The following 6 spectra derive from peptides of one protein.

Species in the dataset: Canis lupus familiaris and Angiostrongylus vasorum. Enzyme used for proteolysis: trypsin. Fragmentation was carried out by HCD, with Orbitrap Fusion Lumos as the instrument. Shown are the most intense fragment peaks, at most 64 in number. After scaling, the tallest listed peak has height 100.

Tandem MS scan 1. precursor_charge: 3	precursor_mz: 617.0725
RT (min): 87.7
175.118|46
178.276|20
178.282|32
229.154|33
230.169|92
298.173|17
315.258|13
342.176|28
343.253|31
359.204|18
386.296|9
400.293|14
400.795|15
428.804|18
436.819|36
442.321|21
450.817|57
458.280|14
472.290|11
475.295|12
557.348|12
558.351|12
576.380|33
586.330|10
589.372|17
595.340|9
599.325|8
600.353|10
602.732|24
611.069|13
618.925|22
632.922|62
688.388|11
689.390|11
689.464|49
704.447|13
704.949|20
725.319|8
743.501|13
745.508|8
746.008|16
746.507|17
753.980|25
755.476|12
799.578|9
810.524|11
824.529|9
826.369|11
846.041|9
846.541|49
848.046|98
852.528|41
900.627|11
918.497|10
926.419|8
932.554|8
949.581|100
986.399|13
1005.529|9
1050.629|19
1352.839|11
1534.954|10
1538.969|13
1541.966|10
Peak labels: 949.58 = y9; 230.17 = intact tag; 632.92 = b8++; 450.82 = b4++; 689.46 = b9++; 175.12 = y1; 852.53 = y8; 576.38 = b7++; 343.25 = b1; 342.18 = y3-NH3; 753.98 = y12++; 442.32 = b2; 704.95 = y11++ 13C; 1050.63 = y10; 359.20 = y3; 746.51 = b10++ 13C; 298.17 = int(LPS); 746.01 = b10++; 400.29 = b3++; 611.07 = p-H2O+++; 704.45 = y11++; 315.26 = a1; 475.30 = y9++; 755.48 = y7; 900.63 = b4; 472.29 = y4; 799.58 = b3; 932.55 = y9-NH3
Putative peptide: (tmt)-IVK(tmt)TPPGILLPSR - near certain

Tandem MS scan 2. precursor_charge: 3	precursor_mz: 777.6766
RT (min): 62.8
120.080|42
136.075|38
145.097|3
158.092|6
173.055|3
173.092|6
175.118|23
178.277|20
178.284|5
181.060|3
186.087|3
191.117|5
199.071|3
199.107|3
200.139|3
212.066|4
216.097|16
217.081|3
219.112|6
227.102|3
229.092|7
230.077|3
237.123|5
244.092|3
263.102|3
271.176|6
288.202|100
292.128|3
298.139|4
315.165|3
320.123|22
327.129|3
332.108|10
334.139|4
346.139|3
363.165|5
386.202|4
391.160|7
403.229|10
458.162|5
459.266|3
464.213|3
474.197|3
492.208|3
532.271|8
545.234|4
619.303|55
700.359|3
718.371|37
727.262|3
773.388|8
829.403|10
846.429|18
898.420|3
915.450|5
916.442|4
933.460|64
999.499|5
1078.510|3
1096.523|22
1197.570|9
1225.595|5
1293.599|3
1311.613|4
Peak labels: 288.20 = y2; 933.46 = y8; 619.30 = y5; 120.08 = imm F; 136.08 = imm Y; 718.37 = y6; 175.12 = y1; 1096.52 = y9; 320.12 = b3; 846.43 = y7; 216.10 = int(NT); 332.11 = int(SED); 403.23 = y3; 829.40 = y7-NH3; 1197.57 = y10; 532.27 = y4; 229.09 = int(NN); 391.16 = b4; 219.11 = int(FA); 173.09 = int(AT); 158.09 = y1-NH3; 271.18 = y2-NH3; 915.45 = y8-H2O; 458.16 = int(NNND); 363.17 = a4; 191.12 = int(FA-CO); 545.23 = b6-H2O; 1311.61 = y11; 386.20 = y3-NH3; 916.44 = y8-NH3; 334.14 = int(DFA); 173.06 = b2; 492.21 = b5; 1078.51 = y9-H2O; 217.08 = int(SE); 199.07 = int(SE-H2O); 1293.60 = y11-H2O; 315.17 = int(SQV); 474.20 = b5-H2O; 263.10 = int(DF); 230.08 = int(ND); 464.21 = a5; 292.13 = a3; 700.36 = y6-H2O; 145.10 = int(AT-CO); 186.09 = int(AN)
Putative peptide: GDFATANNNDNTYSQVSEDLR - near certain

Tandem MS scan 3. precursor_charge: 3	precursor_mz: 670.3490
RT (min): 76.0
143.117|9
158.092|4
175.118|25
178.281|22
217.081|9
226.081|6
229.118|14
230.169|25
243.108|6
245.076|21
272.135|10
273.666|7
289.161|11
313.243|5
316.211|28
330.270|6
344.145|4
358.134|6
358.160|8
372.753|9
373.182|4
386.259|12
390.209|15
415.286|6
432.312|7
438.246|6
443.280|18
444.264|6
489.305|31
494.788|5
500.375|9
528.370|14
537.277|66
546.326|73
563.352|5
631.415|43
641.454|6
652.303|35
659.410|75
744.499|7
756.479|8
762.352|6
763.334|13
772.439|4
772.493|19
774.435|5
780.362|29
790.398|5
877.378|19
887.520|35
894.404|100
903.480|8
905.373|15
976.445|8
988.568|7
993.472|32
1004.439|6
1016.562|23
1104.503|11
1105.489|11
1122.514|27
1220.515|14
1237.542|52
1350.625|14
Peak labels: 894.40 = y7; 659.41 = b4; 546.33 = b3; 537.28 = y4; 1237.54 = y10; 631.42 = a4; 887.52 = b6; 652.30 = y5; 993.47 = y8; 489.31 = b2; 780.36 = y6; 1122.51 = y9; 175.12 = y1; 230.17 = intact tag; 1016.56 = b7; 245.08 = int(DE); 772.49 = b5; 877.38 = y7-NH3; 390.21 = y3; 1350.63 = y11; 229.12 = int(ID); 1220.52 = y10-NH3; 528.37 = int(K(tmt)GL); 763.33 = y6-NH3; 1105.49 = y9-NH3; 1104.50 = y9-H2O; 289.16 = y2; 272.14 = y2-NH3; 217.08 = int(DE-CO); 358.16 = int(IDE); 976.45 = y8-NH3; 273.67 = b3++; 988.57 = a7; 744.50 = a5; 415.29 = int(K(tmt)G); 444.26 = b6++; 641.45 = int(K(tmt)GLI); 243.11 = int(NQ); 762.35 = y6-H2O; 358.13 = int(NQD); 344.15 = int(DEV); 158.09 = y1-NH3; 373.18 = y3-NH3
Putative peptide: MK(tmt)GLIDEVNQDFTNR - near certain

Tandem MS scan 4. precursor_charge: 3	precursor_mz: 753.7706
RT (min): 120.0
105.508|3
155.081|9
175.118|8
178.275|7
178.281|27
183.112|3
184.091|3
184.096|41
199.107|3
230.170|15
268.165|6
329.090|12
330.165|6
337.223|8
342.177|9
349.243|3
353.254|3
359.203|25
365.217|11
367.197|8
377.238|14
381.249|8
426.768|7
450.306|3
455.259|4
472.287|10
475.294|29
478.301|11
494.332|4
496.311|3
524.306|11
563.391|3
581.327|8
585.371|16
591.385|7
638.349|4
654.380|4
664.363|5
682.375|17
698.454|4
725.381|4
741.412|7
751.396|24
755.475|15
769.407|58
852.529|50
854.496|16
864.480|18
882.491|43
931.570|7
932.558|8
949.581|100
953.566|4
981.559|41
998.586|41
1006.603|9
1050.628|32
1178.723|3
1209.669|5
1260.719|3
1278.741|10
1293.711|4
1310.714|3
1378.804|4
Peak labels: 949.58 = y9; 769.41 = b5; 852.53 = y8; 882.49 = b6; 981.56 = b7; 1050.63 = y10; 475.29 = y9++; 359.20 = y3; 751.40 = b5-H2O; 864.48 = b6-H2O; 682.38 = b4; 585.37 = y5; 854.50 = a6; 755.48 = y7; 230.17 = intact tag; 377.24 = b1; 524.31 = b2; 478.30 = int(PPGIL); 365.22 = int(PPGI); 472.29 = y4; 1278.74 = y11; 155.08 = int(PG); 342.18 = y3-NH3; 581.33 = b3; 175.12 = y1; 381.25 = int(PGIL); 932.56 = y9-NH3; 741.41 = a5; 591.39 = int(PPGILL); 931.57 = y9-H2O; 426.77 = y8++; 268.17 = int(PGI); 330.17 = int(K(succ)T); 1209.67 = b8; 664.36 = b4-H2O; 494.33 = int(PGILL); 698.45 = y6; 654.38 = a4; 953.57 = a7; 455.26 = y4-NH3; 349.24 = a1; 496.31 = a2; 1310.71 = b9; 1260.72 = y11-H2O; 199.11 = int(TP)
Putative peptide: (tmt)-FFGTSIVK(succ)TPPGILLPSR - very likely

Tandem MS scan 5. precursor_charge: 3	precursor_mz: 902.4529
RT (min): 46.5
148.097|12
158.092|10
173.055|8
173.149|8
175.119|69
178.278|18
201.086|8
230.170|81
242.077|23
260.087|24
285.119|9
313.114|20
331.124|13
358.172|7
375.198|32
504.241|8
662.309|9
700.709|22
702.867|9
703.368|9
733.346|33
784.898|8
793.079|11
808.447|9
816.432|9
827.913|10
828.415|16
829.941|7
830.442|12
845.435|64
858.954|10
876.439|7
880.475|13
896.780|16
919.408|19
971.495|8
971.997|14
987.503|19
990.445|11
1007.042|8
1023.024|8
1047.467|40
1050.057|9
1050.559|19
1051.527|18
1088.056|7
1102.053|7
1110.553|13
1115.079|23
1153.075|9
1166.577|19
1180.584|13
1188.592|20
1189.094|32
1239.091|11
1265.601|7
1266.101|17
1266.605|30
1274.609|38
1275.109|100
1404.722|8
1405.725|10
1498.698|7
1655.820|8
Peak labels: 230.17 = intact tag; 175.12 = y1; 1047.47 = y11; 733.35 = y7; 375.20 = y3; 260.09 = b3; 242.08 = b3-H2O; 313.11 = b4-H2O; 1050.56 = y16++ 13C; 919.41 = y9; 1051.53 = b8; 828.42 = y14++ 13C; 896.78 = p-NH3+++; 331.12 = b4; 830.44 = b11++ 13C; 990.45 = y10; 1405.73 = y12 13C; 827.91 = y14++; 158.09 = y1-NH3; 662.31 = y6; 703.37 = y12++ 13C; 1050.06 = y16++; 702.87 = y12++; 173.06 = b2; 504.24 = y4; 1404.72 = y12; 829.94 = b11++; 358.17 = y3-NH3
Putative peptide: GDSAFESK(tmt)SYK(tmt)GAGEAGTEAER - near certain

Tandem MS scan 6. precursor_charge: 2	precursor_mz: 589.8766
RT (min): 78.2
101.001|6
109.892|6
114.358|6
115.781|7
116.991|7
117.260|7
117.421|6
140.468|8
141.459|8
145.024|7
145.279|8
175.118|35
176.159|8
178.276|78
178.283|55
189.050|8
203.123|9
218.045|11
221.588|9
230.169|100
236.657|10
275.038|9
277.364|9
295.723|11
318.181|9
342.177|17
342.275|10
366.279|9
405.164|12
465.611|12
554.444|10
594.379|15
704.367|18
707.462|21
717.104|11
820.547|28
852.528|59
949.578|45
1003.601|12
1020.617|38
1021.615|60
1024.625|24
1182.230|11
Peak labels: 230.17 = intact tag; 852.53 = y8; 175.12 = y1; 820.55 = b6; 707.46 = b5; 342.18 = y3-NH3; 594.38 = b4
Putative peptide: (tmt)-PPGILLPSR - near certain

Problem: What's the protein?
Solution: Fibrinogen alpha chain (FGA, A0A8I3NBI4, Canis lupus).

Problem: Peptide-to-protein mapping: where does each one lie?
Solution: MKGLIDEVNQDFTNR (70-84), GDFATANNNDNTYSQVSEDLR (115-135), FFGTSIVKTPPGILLPSR (565-582), IVKTPPGILLPSR (570-582), PPGILLPSR (574-582), GDSAFESKSYKGAGEAGTEAER (630-651).

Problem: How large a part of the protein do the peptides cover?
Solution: 8%, that is 76 of 907 residues.